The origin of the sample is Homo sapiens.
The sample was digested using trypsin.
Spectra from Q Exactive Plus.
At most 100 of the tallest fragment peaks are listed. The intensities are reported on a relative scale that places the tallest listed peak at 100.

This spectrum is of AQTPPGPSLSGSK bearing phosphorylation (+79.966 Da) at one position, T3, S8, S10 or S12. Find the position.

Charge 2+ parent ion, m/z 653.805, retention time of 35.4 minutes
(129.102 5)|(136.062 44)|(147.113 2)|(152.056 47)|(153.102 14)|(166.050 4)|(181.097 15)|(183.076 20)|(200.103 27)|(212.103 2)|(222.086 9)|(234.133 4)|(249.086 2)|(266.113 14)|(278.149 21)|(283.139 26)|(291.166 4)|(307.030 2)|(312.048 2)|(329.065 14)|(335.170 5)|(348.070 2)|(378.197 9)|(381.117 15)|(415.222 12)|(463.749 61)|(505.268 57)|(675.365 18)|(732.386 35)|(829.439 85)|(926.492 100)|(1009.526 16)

Agreement with y10++ at 463.749, y9+ at 829.439 and y10+ at 926.492 is found for T3 but not for S8. T3 accounts for y10++ at 463.749, y9+ at 829.439 and y10+ at 926.492, which S10 cannot do. y10++ at 463.749, y9+ at 829.439 and y10+ at 926.492: consistent with T3, not with S12. T3 is the site: AQT[+79.9663]PPGPSLSGSK.

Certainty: very strong, 99%
Interpreted peaks: 147.113 = y1+, 291.166 = y3+, 378.197 = y4+, 675.365 = y7+, 732.386 = y8+, 829.439 = y9+, 415.222 = y9++, 926.492 = y10+, 463.749 = y10++, 200.103 = b2+, 381.117 = b3+, 129.102 = y1-H2O+, 1009.526 = y11-H3PO4+, 505.268 = y11-H3PO4++, 183.076 = b2-NH3+, 283.139 = b3-H3PO4+